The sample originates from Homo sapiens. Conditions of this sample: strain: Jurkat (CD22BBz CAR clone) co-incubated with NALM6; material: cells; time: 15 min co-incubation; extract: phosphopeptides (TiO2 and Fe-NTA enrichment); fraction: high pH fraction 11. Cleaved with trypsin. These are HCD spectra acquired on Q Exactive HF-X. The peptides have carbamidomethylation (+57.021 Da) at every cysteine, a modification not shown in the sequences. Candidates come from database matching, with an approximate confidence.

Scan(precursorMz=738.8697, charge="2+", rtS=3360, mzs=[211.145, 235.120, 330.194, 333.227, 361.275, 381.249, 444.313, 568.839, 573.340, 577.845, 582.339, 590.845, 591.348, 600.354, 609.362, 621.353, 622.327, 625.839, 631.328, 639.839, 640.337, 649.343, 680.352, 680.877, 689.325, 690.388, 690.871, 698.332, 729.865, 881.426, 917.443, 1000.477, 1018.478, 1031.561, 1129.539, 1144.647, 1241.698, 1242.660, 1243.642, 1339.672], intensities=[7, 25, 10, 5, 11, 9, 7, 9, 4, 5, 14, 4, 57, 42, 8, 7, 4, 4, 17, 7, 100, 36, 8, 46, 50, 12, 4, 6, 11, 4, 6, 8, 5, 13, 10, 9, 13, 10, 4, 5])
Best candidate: HPIS(ph)EELETPIK(+4) [50%]; HPISEELET(ph)PIK(+4) [40%]
The doubt is over which residue is modified.
Assignments, taking the likeliest candidate:
- b2, 235.120
- b3-H2O, 330.194
- y3, 361.275
- y4-H2O, 444.313
- y11-H3PO4²⁺, 621.353
- parent-H2O²⁺, 729.865
- b8-H3PO4, 917.443
- b9-H3PO4, 1018.478
- y9-H3PO4, 1031.561
- y9, 1129.539
- y10-H3PO4, 1144.647
- y11-H3PO4, 1241.698
- y11, 1339.672